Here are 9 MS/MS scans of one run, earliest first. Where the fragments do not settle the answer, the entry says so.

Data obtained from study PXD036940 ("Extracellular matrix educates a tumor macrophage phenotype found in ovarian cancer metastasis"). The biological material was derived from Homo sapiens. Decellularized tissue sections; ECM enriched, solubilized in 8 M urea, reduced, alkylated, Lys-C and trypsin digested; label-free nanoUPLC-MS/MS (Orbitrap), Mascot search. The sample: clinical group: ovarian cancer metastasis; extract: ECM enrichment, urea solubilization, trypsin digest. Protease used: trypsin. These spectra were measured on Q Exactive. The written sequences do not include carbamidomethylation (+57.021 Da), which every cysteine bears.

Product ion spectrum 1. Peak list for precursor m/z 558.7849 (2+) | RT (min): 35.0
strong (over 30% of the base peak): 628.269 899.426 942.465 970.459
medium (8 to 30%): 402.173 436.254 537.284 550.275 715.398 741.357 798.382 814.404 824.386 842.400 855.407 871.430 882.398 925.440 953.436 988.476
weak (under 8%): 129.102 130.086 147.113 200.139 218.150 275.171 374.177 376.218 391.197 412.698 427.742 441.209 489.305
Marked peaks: 129.102: y1-H2O, 130.086: y1-NH3, 147.113: y1, 200.139: y2-H2O, 218.150: y2, 275.171: y3, 374.177: a3, 376.218: y4, 402.173: b3, 412.698: b7-H2O++, 427.742: y8-NH3++, 436.254: y8++, 441.209: b8-H2O++, 489.305: y5, 550.275: p-NH3++, 628.269: b5, 715.398: y7, 741.357: b6, 814.404: a7, 824.386: b7-H2O, 842.400: b7, 871.430: a8, 882.398: b8-NH3, 899.426: b8, 942.465: a9, 953.436: b9-NH3, 970.459: b9
Candidates, best first:
1) [+43.0058]-SDRPELTGAK [0.90]
Modifications: carbamylation on the N-terminus | Explained intensity: 85% | Bonds covered: 7 of 9

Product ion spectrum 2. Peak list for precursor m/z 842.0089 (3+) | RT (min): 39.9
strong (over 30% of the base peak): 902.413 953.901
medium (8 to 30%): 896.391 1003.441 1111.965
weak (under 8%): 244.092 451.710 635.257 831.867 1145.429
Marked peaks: 244.092: internal EN, 451.710: y8++, 635.257: y5, 831.867: y14++, 896.391: y15++, 902.413: y8, 953.901: y16++, 1003.441: y17++, 1111.965: y19++
Candidates, best first:
1) DGEGCVDENECQTKPGICENGR [0.90]
Modifications: only the fixed ones | Explained intensity: 97% | Bonds covered: 7 of 21

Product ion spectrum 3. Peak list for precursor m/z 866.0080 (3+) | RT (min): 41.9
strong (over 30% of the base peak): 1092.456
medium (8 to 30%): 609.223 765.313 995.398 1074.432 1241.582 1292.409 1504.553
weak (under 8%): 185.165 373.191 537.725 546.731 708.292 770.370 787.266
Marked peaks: 185.165: a2, 373.191: b3, 537.725: y9-H2O++, 546.731: y9++, 609.223: y4, 708.292: y5, 765.313: y6, 995.398: y8, 1092.456: y9, 1504.553: b13
Candidates, best first:
1) VLCACNGHSETCDPETGVCNCR [0.90]
Modifications: only the fixed ones | Explained intensity: 78% | Bonds covered: 6 of 21

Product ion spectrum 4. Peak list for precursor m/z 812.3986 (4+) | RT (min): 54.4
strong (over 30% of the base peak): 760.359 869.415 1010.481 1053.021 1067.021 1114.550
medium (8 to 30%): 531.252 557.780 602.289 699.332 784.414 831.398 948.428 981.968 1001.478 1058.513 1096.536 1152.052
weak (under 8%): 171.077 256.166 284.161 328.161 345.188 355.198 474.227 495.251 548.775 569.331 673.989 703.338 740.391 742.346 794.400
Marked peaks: 171.077: internal P[+15.9949]G, 284.161: internal GLP[+15.9949], 328.161: y3-NH3, 345.188: y3, 355.198: internal P[+15.9949]GLA, 474.227: y4, 531.252: y5, 548.775: y12-H2O++, 557.780: y12++, 602.289: y6, 673.989: b22+++, 703.338: y7, 742.346: y8-H2O, 760.359: y8, 831.398: y9, 869.415: b19++, 981.968: b21++, 1001.478: b22-H2O++, 1010.481: b22++, 1058.513: b23-NH3++, 1067.021: b23++, 1096.536: y12-H2O, 1114.550: y12, 1152.052: b25++
Candidates, best first:
1) GESGKP[+15.9949]GANGLSGERGPP[+15.9949]GPQGLP[+15.9949]GLAGTAGEP[+15.9949]GR [0.25]
2) GESGKPGANGLSGERGP[+15.9949]P[+15.9949]GPQGLP[+15.9949]GLAGTAGEP[+15.9949]GR [0.10]

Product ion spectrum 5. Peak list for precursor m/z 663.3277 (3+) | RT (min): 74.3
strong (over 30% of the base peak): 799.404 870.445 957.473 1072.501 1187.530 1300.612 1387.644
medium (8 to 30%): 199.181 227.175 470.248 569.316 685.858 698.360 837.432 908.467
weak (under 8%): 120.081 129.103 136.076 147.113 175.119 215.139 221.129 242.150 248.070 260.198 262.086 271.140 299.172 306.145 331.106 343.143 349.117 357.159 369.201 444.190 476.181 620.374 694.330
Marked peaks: 175.119: y1, 199.181: a2, 215.139: internal LT, 227.175: b2, 248.070: internal CS, 262.086: internal TC, 331.106: internal TCS-H2O, 349.117: internal TCS, 369.201: y3, 470.248: y4, 476.181: internal CSLN[+0.9840], 569.316: y5, 694.330: y13++, 698.360: y6, 799.404: y7, 870.445: y8, 957.473: y9, 1072.501: y10, 1187.530: y11, 1300.612: y12, 1387.644: y13
Candidates, best first:
1) ILLTCSLN[+0.9840]DSATEVTGHR [0.99]
Modifications: deamidation on N8 | Explained intensity: 86% | Bonds covered: 13 of 17

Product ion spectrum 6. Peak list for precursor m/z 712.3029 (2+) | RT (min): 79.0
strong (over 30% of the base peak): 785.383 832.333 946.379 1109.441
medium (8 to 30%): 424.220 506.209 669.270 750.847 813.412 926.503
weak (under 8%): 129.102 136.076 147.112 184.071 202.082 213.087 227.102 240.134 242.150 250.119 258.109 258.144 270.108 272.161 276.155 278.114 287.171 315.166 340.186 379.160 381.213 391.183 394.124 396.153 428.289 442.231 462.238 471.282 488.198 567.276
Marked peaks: 129.102: y1-H2O, 136.076: immonium Y, 147.112: y1, 184.071: b2-H2O, 202.082: b2, 250.119: internal YN-CO, 258.144: y2-H2O, 276.155: y2, 278.114: internal YN, 287.171: a3, 315.166: b3, 391.183: y3, 394.124: internal YDD, 488.198: y4-H2O, 506.209: y4, 669.270: y5, 832.333: y6, 946.379: y7, 1109.441: y8
Candidates, best first:
1) [+43.0058]-TGLYNYYDDEK [0.90]
Modifications: carbamylation on the N-terminus | Explained intensity: 70% | Bonds covered: 9 of 10

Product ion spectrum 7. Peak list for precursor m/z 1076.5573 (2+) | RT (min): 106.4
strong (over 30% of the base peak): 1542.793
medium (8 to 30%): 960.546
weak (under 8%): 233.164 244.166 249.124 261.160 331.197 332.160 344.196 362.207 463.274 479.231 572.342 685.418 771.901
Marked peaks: 233.164: a2, 244.166: y2, 249.124: internal FT, 261.160: b2, 331.197: y3, 344.196: b3-H2O, 362.207: b3, 572.342: y5, 685.418: y6, 771.901: y13++, 960.546: y8, 1542.793: y13
Candidates, best first:
1) IFTFTPQNNEFQLQLSPK [0.90]
Modifications: none | Explained intensity: 96% | Bonds covered: 8 of 17

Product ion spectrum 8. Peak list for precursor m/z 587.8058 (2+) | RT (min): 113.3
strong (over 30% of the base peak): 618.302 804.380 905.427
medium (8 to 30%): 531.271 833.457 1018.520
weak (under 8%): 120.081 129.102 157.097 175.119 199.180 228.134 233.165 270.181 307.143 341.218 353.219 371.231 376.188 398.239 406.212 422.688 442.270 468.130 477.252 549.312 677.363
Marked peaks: 129.102: a1, 157.097: b1, 175.119: y1, 270.181: b2, 353.219: b3-H2O, 371.231: b3, 531.271: y4, 618.302: y5, 804.380: y6, 905.427: y7, 1018.520: y8
Candidates, best first:
1) [+43.0058]-LITWSPVCR [0.85]
Modifications: carbamylation on the N-terminus | Explained intensity: 78% | Bonds covered: 6 of 8

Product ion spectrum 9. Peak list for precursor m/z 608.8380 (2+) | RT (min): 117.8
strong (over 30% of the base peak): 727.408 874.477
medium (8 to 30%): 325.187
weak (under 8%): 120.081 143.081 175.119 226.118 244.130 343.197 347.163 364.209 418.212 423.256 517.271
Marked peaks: 120.081: immonium F, 143.081: b1, 175.119: y1, 226.118: b2-H2O, 244.130: b2, 325.187: b3-H2O, 343.197: b3, 347.163: y3, 364.209: y7++, 517.271: y5, 727.408: y7, 874.477: y8
Candidates, best first:
1) [+43.0058]-VTVFPIGIGDR [0.85]
Modifications: carbamylation on the N-terminus | Explained intensity: 99% | Bonds covered: 7 of 10